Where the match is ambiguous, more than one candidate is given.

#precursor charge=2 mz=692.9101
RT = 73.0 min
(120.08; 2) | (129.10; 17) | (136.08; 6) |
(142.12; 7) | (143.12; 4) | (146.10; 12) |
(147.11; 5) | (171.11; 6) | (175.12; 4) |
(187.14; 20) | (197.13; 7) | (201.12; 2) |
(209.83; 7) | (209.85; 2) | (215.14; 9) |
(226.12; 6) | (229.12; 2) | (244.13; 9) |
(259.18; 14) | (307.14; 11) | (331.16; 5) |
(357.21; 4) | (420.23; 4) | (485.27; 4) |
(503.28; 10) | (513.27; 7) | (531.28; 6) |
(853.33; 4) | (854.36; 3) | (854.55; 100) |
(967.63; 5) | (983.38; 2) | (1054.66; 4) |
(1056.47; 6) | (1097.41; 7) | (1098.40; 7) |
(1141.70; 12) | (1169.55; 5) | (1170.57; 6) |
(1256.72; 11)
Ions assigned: y(1) (175.12) | y(8) (854.55) | y(9) (967.63) | y(10) (1054.66) | y(11) (1141.70) | y(12) (1256.72) | b(2) (244.13) | b(3) (331.16) | b(5) (531.28) | b(2)-18 (226.12) | b(5)-18 (513.27) | a(5) (503.28) | internal IG-28 (143.12) | internal IG (171.11) | internal SI (201.12) | internal GIVS (357.21)
Matches:
1. KDSSIPLIGIVSR 99%
Modifications: none
Molecular formula: C61H109N17O19
Calculated monoisotopic mass: 1383.8086 Da
Intensity explained: 54%
Cleavages seen: 6 of 12
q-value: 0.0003
Protein match: Glycogen synthase (glgA, Q18A79)
Taxon: Clostridioides difficile
Precursor neutral mass: 1383.806 Da

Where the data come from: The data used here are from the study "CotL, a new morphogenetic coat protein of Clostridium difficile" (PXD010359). Biological source: Clostridioides difficile 630. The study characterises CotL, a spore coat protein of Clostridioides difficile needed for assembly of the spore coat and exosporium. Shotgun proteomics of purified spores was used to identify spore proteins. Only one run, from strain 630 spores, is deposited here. Digest: trypsin. Fragmentation was carried out by HCD, with Q Exactive HF as the instrument.